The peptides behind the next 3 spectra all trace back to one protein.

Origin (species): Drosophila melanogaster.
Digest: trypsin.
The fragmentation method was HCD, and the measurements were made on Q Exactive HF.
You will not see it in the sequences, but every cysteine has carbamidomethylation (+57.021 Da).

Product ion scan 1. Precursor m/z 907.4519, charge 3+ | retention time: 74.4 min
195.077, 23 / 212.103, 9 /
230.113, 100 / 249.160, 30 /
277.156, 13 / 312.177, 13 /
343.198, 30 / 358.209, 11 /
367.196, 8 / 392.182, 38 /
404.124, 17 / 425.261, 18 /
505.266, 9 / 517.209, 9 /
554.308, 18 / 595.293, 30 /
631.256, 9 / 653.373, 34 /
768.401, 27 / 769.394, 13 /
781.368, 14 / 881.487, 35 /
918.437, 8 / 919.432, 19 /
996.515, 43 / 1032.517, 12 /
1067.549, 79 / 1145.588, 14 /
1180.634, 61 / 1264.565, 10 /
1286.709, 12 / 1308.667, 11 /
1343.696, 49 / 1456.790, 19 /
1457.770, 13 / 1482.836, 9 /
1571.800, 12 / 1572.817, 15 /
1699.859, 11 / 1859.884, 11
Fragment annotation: 212.103 (b2-H2O), 230.113 (b2), 249.160 (internal-LY-CO), 277.156 (internal-LY), 312.177 (y2), 343.198 (b3), 392.182 (internal-DLY), 404.124 (internal-CQD), 425.261 (y3), 505.266 (internal-DLYL), 517.209 (internal-LCQD), 554.308 (y4), 653.373 (y5), 768.401 (y6), 881.487 (y7), 996.515 (y8), 1067.549 (y9), 1180.634 (y10), 1264.565 (b11), 1343.696 (y11), 1456.790 (y12), 1571.800 (y13), 1699.859 (y14), 1859.884 (y15)
Rank 1: TQLAGYNLCQDLYLADLDVELHR
ID confidence: near certain, 99%

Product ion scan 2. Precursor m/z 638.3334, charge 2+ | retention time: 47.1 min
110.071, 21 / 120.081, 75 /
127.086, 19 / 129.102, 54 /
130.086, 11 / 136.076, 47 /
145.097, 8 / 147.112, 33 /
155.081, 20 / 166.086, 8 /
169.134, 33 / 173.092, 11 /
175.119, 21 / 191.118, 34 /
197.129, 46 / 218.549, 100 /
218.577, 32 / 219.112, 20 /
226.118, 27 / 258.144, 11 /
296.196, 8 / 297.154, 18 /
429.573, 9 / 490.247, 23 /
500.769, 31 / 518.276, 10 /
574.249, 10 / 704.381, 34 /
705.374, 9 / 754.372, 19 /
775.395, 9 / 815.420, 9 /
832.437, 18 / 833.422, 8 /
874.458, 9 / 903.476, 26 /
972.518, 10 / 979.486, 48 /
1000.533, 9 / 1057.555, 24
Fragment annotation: 120.081 (imm(F)), 129.102 (y1-H2O), 130.086 (y1-NH3), 147.112 (y1), 191.118 (a2), 219.112 (b2), 226.118 (internal-AGP), 258.144 (y2-H2O), 297.154 (internal-PAQ), 500.769 (y9(2+)), 518.276 (y4), 704.381 (y6), 815.420 (y7-NH3), 832.437 (y7), 903.476 (y8), 1000.533 (y9), 1057.555 (y10)
Rank 1: FAGPAQSVELEK
ID confidence: near certain, 99%

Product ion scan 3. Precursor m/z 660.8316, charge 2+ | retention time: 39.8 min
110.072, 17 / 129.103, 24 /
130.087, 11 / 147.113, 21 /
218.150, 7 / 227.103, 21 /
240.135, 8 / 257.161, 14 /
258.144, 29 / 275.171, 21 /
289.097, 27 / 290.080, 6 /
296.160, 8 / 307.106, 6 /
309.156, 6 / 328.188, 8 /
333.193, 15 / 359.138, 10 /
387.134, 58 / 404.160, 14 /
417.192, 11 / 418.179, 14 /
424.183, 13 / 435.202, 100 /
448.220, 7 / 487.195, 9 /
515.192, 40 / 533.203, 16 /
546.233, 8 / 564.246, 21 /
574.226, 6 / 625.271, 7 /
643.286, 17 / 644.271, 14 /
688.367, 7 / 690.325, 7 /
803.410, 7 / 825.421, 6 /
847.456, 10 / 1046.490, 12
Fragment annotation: 110.072 (imm(H)), 129.103 (y1-H2O), 130.087 (y1-NH3), 147.113 (y1), 257.161 (y2-H2O), 258.144 (y2-NH3), 275.171 (y2), 296.160 (b3), 688.367 (y6), 690.325 (b7), 803.410 (b8), 825.421 (y7), 1046.490 (b10)
Rank 1: [-17.0265]-QLAAEHGLQDQK
ID confidence: near certain, 99%

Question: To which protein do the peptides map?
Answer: LD37516p (Dmel\CG11771, Q9VC06).

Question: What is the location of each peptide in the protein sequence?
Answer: FAGPAQSVELEK (344-355), QLAAEHGLQDQK (381-392), TQLAGYNLCQDLYLADLDVELHR (586-608).

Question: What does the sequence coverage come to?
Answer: Of the 730 residues in the protein, the peptides cover 47, or 6%.